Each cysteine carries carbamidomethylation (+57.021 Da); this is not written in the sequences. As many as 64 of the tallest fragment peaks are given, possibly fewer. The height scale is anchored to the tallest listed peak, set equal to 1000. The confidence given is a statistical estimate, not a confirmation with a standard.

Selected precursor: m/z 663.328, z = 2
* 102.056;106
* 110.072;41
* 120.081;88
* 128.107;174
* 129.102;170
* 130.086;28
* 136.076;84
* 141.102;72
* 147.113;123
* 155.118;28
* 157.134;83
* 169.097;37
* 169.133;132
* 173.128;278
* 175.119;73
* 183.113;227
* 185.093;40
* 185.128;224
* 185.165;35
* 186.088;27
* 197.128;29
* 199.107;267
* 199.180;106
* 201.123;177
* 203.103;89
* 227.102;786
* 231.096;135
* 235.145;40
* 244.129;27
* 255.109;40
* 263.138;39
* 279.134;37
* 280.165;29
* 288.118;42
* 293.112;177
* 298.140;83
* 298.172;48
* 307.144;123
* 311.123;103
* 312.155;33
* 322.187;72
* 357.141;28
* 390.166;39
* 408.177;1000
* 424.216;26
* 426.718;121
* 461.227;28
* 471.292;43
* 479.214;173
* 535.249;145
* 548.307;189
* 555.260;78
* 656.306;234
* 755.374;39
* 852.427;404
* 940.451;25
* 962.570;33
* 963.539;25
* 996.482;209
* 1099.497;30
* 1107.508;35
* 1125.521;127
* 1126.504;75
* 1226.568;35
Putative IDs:
1. VTEGSPVTFTCK: 90%
Elemental formula: C57H92N14O20S; Intensity explained: 35%; Backbone bonds with an ion: 9 of 11; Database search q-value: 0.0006; Protein: Myopalladin (MYPN, Q86TC9); Neutral mass: 1324.641 Da; Order not shown by the fragments: G4-S5, F9-T10
Assignments: 852.427 is y7; 173.128 is a2; 656.306 is y5; 183.113 is b2-H2O; 996.482 is y9; 201.123 is b2; 129.102 is y1-H2O; 1125.521 is y10; 147.113 is y1; 307.144 is y2; 426.718 is y7^2+; 102.056 is Imm-E; 120.081 is Imm-F; 555.260 is y4; 288.118 is int TEG; 755.374 is y6; 1107.508 is y10-H2O; 1226.568 is y11; 312.155 is b3-H2O; 130.086 is y1-NH3; 461.227 is y8-H2O^2+

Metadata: This sample is of Homo sapiens origin. The sample: strain: HepG2; material: cells; genotype: FLAG-tagged Fam20C overexpression; extract: anti-FLAG immunoprecipitation, in-gel digest. Enzymatic digestion was performed using trypsin. Spectra were recorded on Q Exactive using HCD fragmentation.